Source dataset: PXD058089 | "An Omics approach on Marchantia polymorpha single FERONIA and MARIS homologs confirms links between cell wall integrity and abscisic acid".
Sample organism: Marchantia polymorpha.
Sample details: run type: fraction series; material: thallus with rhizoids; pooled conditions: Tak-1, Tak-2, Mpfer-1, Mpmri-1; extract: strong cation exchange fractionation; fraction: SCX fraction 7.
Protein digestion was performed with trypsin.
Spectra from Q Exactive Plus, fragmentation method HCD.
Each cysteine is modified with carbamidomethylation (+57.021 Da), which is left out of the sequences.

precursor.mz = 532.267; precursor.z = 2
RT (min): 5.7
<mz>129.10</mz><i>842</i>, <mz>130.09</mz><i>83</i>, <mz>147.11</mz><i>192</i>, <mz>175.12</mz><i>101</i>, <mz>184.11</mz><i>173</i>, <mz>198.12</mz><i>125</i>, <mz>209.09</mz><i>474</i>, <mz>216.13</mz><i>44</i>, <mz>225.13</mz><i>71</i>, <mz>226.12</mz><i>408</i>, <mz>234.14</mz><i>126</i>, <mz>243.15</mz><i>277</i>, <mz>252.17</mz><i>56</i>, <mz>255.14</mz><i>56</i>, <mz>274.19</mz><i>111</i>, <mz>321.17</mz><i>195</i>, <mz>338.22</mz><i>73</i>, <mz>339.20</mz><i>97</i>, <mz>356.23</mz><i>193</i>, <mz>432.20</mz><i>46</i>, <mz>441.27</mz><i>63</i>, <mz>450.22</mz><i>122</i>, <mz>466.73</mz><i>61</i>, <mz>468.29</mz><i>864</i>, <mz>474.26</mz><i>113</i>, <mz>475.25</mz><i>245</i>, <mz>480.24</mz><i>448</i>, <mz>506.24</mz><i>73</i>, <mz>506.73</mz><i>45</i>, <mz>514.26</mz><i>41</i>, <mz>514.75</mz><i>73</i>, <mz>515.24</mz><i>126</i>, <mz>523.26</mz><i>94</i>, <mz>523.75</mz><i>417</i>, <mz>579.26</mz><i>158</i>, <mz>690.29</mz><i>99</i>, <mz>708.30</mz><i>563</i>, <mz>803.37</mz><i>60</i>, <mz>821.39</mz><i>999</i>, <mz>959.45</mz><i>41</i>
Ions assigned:
mz,ion
129.10,y(1)-H2O
130.09,y(1)-NH3
147.11,y(1)
216.13,y(2)-H2O
225.13,b(2)-H2O
226.12,b(2)-NH3
234.14,y(2)
243.15,b(2)
321.17,y(3)
338.22,b(3)-H2O
339.20,b(3)-NH3
356.23,b(3)
432.20,y(4)-H2O
450.22,y(4)
466.73,y(8)-NH3++
475.25,y(8)++
523.26,precursor-H2O++
523.75,precursor-NH3++
579.26,y(5)
690.29,y(6)-H2O
708.30,y(6)
803.37,y(7)-H2O
821.39,y(7)
Rank 1: NKLEEESSK (99%)
Modified residues: none; Chemical formula: C43H74N12O19; Monoisotopic mass: 1062.5193 Da; Bonds covered: 8 of 8; Organism: Marchantia polymorpha; Neutral mass: 1062.519 Da; Residues the ladder does not order: none